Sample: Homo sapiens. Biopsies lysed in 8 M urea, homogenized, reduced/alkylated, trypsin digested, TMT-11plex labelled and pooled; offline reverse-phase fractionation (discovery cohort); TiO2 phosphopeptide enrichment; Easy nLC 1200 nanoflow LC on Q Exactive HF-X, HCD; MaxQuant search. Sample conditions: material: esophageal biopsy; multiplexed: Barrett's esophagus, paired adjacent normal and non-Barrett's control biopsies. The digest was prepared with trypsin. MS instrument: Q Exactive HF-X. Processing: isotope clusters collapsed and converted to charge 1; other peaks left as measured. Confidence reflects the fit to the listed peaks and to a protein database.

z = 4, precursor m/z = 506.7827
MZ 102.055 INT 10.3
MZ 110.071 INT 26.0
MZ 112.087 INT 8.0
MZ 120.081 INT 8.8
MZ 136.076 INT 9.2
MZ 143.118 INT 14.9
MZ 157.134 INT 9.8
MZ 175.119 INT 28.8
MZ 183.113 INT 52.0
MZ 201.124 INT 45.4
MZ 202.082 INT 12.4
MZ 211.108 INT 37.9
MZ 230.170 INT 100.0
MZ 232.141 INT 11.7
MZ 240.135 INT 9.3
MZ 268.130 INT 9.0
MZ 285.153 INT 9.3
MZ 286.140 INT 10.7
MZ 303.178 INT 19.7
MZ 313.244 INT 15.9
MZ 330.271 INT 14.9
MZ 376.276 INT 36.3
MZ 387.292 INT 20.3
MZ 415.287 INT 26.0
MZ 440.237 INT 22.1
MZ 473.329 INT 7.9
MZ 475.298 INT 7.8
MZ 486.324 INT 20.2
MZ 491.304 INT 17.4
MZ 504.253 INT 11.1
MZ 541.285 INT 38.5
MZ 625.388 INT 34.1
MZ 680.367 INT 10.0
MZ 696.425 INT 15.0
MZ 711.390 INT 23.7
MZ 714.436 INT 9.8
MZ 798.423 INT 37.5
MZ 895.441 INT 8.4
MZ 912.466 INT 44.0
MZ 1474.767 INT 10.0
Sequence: EVGK(tmt)ALDGINSGITHAGR
Probability: 99%
Molecular formula: C83[13C]4H147N26[15N]O28
Calculated monoisotopic mass: 2023.1013 Da
Precursor mass error: +0.2 ppm
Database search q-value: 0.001
Source protein: Suprabasin (SBSN, Q6UWP8)
Taxon: Homo sapiens
Stretches of unproven order: E1-G3, K4-A5, L6-I9, G12-I13
Identified fragments: 175.119 y1, 232.141 y2, 303.178 y3, 440.237 y4, 541.285 y5, 711.390 y7, 798.423 y8, 912.466 y9, 286.140 b3, 714.436 b5, 895.441 y9-NH3, 211.108 b2-H2O, 268.130 b3-H2O, 625.388 b4-H2O, 696.425 b5-H2O, 102.055 a1, 201.124 a2, 202.082 NS internal, 387.292 GK(tmt)-CO internal, 415.287 GK(tmt) internal, 486.324 GK(tmt)A internal, 110.071 imm. H, 112.087 imm. R-NH3, 230.170 tag ion